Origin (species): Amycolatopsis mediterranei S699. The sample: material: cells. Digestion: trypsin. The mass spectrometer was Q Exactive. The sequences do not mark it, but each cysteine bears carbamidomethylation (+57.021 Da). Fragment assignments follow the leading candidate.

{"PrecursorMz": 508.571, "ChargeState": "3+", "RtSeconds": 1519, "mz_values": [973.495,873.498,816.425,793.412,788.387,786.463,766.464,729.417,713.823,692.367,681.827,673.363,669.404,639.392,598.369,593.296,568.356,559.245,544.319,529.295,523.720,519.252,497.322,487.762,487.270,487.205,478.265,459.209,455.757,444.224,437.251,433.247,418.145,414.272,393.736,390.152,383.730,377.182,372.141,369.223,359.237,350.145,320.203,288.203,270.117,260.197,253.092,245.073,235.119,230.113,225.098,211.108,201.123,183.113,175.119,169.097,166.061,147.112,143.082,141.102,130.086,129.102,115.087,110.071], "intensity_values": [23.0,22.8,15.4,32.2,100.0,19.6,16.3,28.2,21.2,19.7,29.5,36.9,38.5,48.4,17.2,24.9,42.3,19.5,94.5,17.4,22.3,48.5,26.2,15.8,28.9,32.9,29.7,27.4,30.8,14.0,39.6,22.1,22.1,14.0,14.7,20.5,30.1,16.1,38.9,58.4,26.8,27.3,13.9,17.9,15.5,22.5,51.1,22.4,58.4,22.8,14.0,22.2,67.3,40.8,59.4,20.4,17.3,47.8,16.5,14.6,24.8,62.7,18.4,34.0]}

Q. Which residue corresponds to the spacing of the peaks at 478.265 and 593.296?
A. The peaks are 115.031 apart, matching aspartate (D) with residue mass 115.027.

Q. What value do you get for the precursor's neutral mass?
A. 1522.691 Da [(m/z − 1.00728) × 3].

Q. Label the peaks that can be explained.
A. y1-18 129.102 | b2 235.119 | y9(2+) 519.252 | y1 147.112 | immonium H 110.071 | b4 487.205 | y7 793.412 | y4 478.265 | y12-64(2+) 681.827 | y7-64 729.417 | a4 459.209 | b3 350.145 | y5 593.296 | y1-17 130.086 | y2 260.197 | b9(2+) 523.720 | y12(2+) 713.823 | int HDH 390.152 | y6 692.367 | b10(2+) 559.245 | y5-64 529.295 | y4-64 414.272

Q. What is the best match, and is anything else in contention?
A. {"PHDHPM[+15.9949]TVDAM[+15.9949]LK": "99%"}

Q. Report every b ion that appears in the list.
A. b2, b3, b4, b9 and b10.

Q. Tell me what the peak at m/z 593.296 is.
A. m/z 593.296 is y5: the last 5 residues (DAMLK), charge 1+.